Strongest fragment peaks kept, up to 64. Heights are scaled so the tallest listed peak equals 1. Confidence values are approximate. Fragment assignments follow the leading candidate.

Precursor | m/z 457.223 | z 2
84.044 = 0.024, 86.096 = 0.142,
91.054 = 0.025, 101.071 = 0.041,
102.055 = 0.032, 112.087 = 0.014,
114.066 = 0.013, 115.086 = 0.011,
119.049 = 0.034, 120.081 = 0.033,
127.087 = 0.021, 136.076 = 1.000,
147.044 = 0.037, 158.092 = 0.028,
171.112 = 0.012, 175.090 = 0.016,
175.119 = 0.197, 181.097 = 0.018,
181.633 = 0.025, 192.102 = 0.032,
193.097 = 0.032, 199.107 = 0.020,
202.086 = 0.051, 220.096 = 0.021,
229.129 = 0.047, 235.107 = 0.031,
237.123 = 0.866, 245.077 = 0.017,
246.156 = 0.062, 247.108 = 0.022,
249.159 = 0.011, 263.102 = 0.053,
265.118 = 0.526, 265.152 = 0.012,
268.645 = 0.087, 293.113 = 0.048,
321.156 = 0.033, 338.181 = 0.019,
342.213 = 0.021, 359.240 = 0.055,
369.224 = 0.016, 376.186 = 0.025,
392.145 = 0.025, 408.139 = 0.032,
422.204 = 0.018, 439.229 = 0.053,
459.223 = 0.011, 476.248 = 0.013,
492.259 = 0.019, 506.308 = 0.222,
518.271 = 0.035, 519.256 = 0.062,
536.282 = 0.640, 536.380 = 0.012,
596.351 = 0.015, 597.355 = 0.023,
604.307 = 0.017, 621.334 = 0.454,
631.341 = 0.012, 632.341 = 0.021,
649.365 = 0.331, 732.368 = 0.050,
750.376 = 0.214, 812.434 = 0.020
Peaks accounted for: 175.119: y1 +R; 246.156: y2 +A; 359.240: y3 +I; 506.308: y4 +F; 621.334: y5 +D; 750.376: y6 +E; 293.113: b2 +YE; 408.139: b3 +D; 158.092: y1-17; 229.129: y2-17; 342.213: y3-17; 604.307: y5-17; 732.368: y6-18; 265.118: a2; 235.107: internal DF-28; 245.077: internal ED; 263.102: internal DF; 376.186: internal DFI; 392.145: internal EDF; 84.044: imm. E-18; 86.096: imm. L/I; 102.055: imm. E; 112.087: imm. R-17; 120.081: imm. F; 136.076: imm. Y
Ranked matches:
- YEDFIAR: 0.99
Modifications: none
Share of listed intensity explained: 55%
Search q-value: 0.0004
Probable second peptide in the scan: TYLPTYR [z=2] - 338.181: y2; 439.229: y3; 536.282: y4; 649.365: y5; 812.434: y6

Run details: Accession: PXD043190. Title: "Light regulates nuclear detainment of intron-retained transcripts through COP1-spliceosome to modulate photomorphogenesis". Sample source (organism): Arabidopsis thaliana. The digest was prepared with trypsin. Setup: Orbitrap Fusion, HCD.